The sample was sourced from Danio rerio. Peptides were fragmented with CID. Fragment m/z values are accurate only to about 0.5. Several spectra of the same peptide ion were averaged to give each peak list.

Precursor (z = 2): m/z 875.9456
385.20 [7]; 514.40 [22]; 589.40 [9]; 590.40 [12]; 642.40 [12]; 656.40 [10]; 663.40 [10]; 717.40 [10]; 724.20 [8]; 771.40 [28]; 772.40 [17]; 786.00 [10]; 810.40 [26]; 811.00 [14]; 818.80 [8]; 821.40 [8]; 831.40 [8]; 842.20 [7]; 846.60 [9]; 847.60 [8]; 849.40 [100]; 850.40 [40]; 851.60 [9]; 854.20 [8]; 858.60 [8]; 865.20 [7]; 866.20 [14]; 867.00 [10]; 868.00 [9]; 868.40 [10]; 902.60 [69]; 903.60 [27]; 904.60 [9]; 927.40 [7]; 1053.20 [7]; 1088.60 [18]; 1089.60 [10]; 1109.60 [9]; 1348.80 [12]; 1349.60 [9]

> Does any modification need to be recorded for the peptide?
Yes, this peptide carries cyclisation to pyroglutamate on Q1.

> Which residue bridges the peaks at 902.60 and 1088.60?
The gap is 186.00, which matches tryptophan (W), residue mass 186.08.

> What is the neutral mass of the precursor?
Taking the proton mass 1.00728 off the m/z and then multiplying by 2 gives 1749.877 Da.

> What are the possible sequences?
Q[Gln->pyro-Glu]KYPYWPYKPVADL (99%)

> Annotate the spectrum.
385.20: b3-H2O
514.40: y5
642.40: y6
663.40: b5
717.40: b11^2+
821.40: a6
831.40: b6-H2O
849.40: b6
850.40: b6 13C
902.60: y8
903.60: y8 13C
1088.60: y9
1089.60: y9 13C
1109.60: b8
1348.80: y11

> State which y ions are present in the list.
y5, y6, y8, y9 and y11.